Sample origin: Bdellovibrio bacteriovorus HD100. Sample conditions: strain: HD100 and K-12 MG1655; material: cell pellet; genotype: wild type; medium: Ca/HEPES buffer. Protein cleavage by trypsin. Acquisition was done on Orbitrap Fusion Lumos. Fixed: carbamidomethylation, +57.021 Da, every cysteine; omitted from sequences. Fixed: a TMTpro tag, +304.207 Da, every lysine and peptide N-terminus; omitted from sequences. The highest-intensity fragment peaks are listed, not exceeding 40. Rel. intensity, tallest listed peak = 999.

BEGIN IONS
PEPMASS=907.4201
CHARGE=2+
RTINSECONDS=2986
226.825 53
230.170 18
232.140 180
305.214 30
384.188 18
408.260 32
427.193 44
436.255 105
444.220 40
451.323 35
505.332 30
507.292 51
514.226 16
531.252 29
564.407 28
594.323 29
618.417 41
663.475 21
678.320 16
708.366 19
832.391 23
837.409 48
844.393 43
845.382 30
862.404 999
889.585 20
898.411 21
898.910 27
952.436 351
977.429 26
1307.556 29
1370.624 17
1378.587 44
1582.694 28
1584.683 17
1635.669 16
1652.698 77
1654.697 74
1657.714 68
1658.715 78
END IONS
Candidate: MASNEDPSFSPDGR
P(correct): 99%
Mods: only the fixed ones
Formula: C69[13C]7H117N19[15N]2O28S
Calculated mass: 1812.8273 Da
Matched intensity: 79%
Bond coverage: 10 of 13
Organism: Bdellovibrio bacteriovorus
What each peak is: 232.140 -> y_2; 444.220 -> y_4; 531.252 -> y_5; 678.320 -> y_6; 862.404 -> y_8; 977.429 -> y_9; 1307.556 -> y_12; 1378.587 -> y_13; 436.255 -> b_1; 507.292 -> b_2; 594.323 -> b_3; 708.366 -> b_4; 837.409 -> b_5; 952.436 -> b_6; 1370.624 -> b_10; 1582.694 -> b_12; 427.193 -> y_4-17; 514.226 -> y_5-17; 844.393 -> y_8-18; 845.382 -> y_8-17; 408.260 -> a_1; 898.411 -> prec-18^2; 898.910 -> prec-17^2; 305.214 -> cleaved tag